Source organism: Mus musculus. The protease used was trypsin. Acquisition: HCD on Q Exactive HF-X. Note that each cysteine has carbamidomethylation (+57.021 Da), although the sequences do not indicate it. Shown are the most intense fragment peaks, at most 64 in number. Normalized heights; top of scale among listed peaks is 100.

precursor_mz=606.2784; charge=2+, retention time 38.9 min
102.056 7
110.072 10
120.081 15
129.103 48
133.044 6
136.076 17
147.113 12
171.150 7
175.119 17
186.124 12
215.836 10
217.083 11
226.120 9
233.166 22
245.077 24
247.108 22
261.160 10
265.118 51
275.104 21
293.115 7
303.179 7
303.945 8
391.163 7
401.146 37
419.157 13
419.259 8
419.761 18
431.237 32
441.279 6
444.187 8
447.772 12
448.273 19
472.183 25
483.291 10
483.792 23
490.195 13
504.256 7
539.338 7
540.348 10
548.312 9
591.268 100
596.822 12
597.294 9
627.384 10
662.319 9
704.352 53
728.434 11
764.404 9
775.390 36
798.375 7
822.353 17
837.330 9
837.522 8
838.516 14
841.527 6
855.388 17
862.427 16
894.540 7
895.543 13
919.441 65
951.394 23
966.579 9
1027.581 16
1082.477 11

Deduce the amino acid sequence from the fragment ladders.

The 2+ precursor at m/z 606.2784 corresponds to a neutral mass of 1210.542 Da.

y-ion series, C-terminus onward, starting at 19.018 (water plus a proton):
y1 175.119: +156.101 = R
y2 303.179: +128.060 = Q
y ion 431.237: +128.058 = a mass that would fit Q, or A + G
y ion 591.268: +160.031 = C(+57.02)
y ion 704.352: +113.084 = L/I
y ion 775.390: +71.038 = A
y ion 862.427: +87.037 = S
y ion 919.441: +57.014 = G
Delta (MH+ - last y): 292.11 = a mass that would fit E + Y

Reading, N- to C-terminus: {292.11}GSALC{128.058}QR (unresolved stretches are given as masses). Read L as L or I.

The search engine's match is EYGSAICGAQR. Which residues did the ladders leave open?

Gap 292.11 -> EY (292.106)
Gap 128.058 -> GA (128.059)
Calculated mass 1210.540 Da; observed 1210.542 Da.

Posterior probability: 99%
Marked peaks: y5 = 591.27; y9 = 919.44; y6 = 704.35; a2 = 265.12; y7 = 775.39; y4 = 431.24; b2-18 = 275.10; Y immonium = 136.08; y1 = 175.12; y8 = 862.43; b4-18 = 419.16; b5-18 = 490.20; a1 = 102.06; y2 = 303.18; b2 = 293.12; C(cam) immonium = 133.04